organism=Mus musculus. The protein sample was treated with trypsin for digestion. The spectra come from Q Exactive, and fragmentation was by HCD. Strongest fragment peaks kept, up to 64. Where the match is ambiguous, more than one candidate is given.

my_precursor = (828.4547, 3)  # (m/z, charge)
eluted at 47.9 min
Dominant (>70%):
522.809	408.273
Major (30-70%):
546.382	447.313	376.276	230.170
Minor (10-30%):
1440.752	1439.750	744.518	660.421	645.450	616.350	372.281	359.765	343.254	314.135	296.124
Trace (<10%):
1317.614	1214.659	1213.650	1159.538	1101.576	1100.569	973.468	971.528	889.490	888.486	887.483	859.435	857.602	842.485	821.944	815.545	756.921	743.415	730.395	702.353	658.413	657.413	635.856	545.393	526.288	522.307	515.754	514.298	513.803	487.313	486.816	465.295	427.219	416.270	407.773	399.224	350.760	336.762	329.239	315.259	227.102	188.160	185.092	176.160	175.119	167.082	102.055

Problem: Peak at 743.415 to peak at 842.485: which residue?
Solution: The gap amounts to 99.070; the matching residue is valine (V) at residue mass 99.068.

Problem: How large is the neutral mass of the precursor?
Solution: Neutral mass: 2482.342 Da; formula: (m/z − 1.00728) × 3.

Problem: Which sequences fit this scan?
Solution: [TMT6plex]-IK[TMT6plex]N[Deamidated]NDPELEEVNLNNIR
Conf.: near certain

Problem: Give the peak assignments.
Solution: [(102.055, "E immonium"), (175.119, "y1+"), (230.170, "intact tag"), (315.259, "a1+"), (343.254, "b1+"), (350.760, "b2++"), (408.273, "b3++"), (465.295, "b4++"), (513.803, "b5-H2O++"), (514.298, "b5-NH3++"), (522.809, "b5++"), (635.856, "b7++"), (743.415, "y6+"), (756.921, "b9++"), (815.545, "b3+"), (842.485, "y7+"), (971.528, "y8+"), (1100.569, "y9+"), (1101.576, "y9+ isotope"), (1213.650, "y10+"), (1214.659, "y10+ isotope"), (1439.750, "y12+"), (1440.752, "y12+ isotope")]

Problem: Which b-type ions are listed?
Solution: b1, b2, b3, b4, b5, b7 and b9.